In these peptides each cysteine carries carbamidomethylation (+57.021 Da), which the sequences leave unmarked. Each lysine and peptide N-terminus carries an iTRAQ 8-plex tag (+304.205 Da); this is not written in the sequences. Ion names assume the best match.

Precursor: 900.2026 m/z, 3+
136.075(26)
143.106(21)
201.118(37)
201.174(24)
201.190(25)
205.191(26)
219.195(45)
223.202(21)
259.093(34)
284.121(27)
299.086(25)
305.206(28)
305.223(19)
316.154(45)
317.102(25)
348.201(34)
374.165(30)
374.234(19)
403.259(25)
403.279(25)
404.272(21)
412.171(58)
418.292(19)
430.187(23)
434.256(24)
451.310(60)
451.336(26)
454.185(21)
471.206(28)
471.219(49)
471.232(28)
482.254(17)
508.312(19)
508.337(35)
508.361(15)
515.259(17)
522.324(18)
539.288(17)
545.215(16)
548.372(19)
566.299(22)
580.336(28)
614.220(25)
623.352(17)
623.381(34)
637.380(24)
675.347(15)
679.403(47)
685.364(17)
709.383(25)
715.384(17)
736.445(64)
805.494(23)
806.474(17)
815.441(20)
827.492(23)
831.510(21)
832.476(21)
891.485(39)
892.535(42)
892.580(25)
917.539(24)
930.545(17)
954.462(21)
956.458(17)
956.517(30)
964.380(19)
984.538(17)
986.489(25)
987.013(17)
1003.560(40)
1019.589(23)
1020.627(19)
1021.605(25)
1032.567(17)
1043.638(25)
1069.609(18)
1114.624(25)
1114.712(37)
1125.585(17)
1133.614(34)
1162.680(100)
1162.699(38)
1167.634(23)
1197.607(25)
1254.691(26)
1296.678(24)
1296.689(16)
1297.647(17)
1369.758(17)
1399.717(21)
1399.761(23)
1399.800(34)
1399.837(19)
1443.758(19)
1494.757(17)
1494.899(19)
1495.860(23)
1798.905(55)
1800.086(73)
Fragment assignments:
m/z 451.310: y1
m/z 805.494: y5
m/z 403.259: y5(2+)
m/z 1162.680: y8
m/z 404.272: b1
m/z 930.545: b6
m/z 1043.638: b7
m/z 136.075: Imm-Y
Best candidate: VLAQDVLAPDPLPPYPASVK
How sure: probable
Modifications: only the fixed ones | Theoretical neutral mass: 2697.5567 Da | Error: +10.9 ppm | Matched intensity: 11% | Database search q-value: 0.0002 | Precursor neutral mass: 2697.586 Da | Stretches of unproven order: L2-V6, A8-L12, P13-Y15, P16-V19

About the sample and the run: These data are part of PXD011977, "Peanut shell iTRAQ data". The sample material stems from Arachis hypogaea. The sample: run type: fraction series; material: shell; extract: high-pH reversed-phase peptide fraction; itraq channels: mixed treatment conditions. The protease here was trypsin. Instrument for these spectra: TripleTOF 5600.